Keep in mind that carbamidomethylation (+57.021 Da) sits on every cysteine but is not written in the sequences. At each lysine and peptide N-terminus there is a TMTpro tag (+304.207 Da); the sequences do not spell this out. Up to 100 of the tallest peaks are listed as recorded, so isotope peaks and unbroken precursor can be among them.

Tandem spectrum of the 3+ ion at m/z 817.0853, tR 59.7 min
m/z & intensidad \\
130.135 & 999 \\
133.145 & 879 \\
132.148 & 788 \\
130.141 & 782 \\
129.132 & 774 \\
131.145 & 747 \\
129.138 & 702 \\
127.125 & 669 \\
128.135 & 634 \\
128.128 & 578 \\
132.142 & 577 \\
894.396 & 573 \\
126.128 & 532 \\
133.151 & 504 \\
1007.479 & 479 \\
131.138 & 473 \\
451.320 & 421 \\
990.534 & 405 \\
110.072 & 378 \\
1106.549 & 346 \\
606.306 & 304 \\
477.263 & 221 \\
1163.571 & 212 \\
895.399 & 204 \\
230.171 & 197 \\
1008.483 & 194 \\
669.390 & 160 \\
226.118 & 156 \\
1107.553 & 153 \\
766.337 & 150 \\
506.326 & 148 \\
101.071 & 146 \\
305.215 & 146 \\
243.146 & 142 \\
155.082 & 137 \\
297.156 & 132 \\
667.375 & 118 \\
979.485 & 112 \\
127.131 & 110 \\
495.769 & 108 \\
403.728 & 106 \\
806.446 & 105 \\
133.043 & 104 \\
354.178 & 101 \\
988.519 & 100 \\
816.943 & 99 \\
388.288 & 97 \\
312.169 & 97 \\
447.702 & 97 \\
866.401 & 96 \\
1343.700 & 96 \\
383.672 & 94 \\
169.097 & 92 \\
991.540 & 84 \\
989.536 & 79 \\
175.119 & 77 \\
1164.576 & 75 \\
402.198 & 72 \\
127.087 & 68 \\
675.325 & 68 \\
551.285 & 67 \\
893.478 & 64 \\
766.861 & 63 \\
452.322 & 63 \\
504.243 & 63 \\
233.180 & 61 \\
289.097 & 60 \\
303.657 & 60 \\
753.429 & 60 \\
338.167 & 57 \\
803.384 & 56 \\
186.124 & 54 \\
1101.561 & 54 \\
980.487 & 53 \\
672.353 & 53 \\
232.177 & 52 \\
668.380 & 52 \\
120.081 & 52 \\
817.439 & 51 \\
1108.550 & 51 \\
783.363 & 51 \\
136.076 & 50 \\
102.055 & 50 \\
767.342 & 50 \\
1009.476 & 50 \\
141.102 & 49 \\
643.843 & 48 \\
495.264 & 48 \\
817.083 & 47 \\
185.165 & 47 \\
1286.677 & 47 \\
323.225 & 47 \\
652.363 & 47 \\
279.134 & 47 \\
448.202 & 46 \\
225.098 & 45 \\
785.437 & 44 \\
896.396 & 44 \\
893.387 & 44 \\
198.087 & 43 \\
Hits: {"GDECQLVGPAQPSHW[Dioxidation]K": "high"}
Precursor error: -0.5 ppm | Share of listed intensity explained: 86% | Backbone bonds with an ion: 12 of 15 | Protein: Plectin (PLEC, Q15149) | Organism: Homo sapiens | Residues whose order the peaks leave open: G1-D2, P9-Q11
Ions assigned: 101.071: immonium Q; 102.055: immonium E; 110.072: immonium H; 126.128: tag reporter; 127.087: internal-GP-28; 127.125: tag reporter; 127.131: tag reporter; 128.128: tag reporter; 128.135: tag reporter; 129.132: tag reporter; 129.138: tag reporter; 130.135: tag reporter; 130.141: tag reporter; 131.138: tag reporter; 131.145: tag reporter; 132.142: tag reporter; 132.148: tag reporter; 133.043: immonium C(cam); 133.145: tag reporter; 133.151: tag reporter; 141.102: internal-PA-28; 155.082: internal-GP; 169.097: internal-PA; 225.098: internal-SH; 226.118: internal-QP; 289.097: internal-CQ; 297.156: internal-PAQ; 305.215: whole tag; 354.178: internal-GPAQ; 403.728: y3^2+; 451.320: y1; 452.322: y1 isotope; 477.263: b2; 495.769: y5^2+; 551.285: y6-17^2+; 606.306: b3; 643.843: y8^2+; 652.363: y2-17; 669.390: y2; 672.353: y9^2+; 766.337: b4; 767.342: b4 isotope; 806.446: y3; 817.083: precursor^3+; 866.401: a5; 893.478: y4; 894.396: b5; 895.399: b5 isotope; 896.396: b5 2nd isotope; 979.485: a6; 980.487: a6 isotope; 990.534: y5; 991.540: y5 isotope; 1007.479: b6; 1008.483: b6 isotope; 1101.561: y6-17; 1106.549: b7; 1107.553: b7 isotope; 1108.550: b7 2nd isotope; 1163.571: b8; 1164.576: b8 isotope; 1286.677: y8; 1343.700: y9

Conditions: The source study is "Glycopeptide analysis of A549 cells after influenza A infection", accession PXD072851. Experimental condition: organism: Homo sapiens; influenza A virus; strain: A549; material: cells; fraction: F13. Peptides were generated by digestion with trypsin. The method of fragmentation was HCD.